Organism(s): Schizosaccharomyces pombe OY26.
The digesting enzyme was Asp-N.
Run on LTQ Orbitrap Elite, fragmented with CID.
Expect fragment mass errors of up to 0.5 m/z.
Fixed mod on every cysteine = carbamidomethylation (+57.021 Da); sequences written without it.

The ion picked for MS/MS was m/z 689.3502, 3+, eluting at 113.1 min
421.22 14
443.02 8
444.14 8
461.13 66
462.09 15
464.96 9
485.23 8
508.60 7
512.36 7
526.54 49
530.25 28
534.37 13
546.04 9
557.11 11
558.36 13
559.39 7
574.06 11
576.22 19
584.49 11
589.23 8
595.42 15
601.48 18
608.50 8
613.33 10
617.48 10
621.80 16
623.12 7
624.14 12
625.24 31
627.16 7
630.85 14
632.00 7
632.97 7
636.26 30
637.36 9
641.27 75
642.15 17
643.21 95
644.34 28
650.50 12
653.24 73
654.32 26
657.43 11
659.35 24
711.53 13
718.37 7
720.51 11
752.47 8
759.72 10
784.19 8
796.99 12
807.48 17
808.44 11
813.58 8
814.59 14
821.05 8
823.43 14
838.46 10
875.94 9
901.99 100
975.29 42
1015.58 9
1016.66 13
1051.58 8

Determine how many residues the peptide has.
Residues: 18.

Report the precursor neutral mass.
2065.029 Da, found by subtracting 1.00728 from the m/z and multiplying the difference by 3.

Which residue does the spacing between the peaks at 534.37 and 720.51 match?
Here the gap is 186.14, a match for tryptophan (W) with its residue mass of 186.08.

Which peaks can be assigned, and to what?
- y_3, 421.22
- y_4, 534.37
- y_5, 720.51
- y_6, 807.48
- y_8, 1051.58
- y_8^2, 526.54
- y_12^2, 711.53
- y_15^2, 875.94
- b_4, 444.14
- b_9^2, 464.96
- b_10, 1015.58
- b_11^2, 557.11
- b_15^2, 823.43
- b_17^2, 975.29

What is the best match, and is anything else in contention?
DSIKSNPEGSPFSWLRFV (99%)

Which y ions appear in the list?
y3, y4, y5, y6, y8, y12 and y15.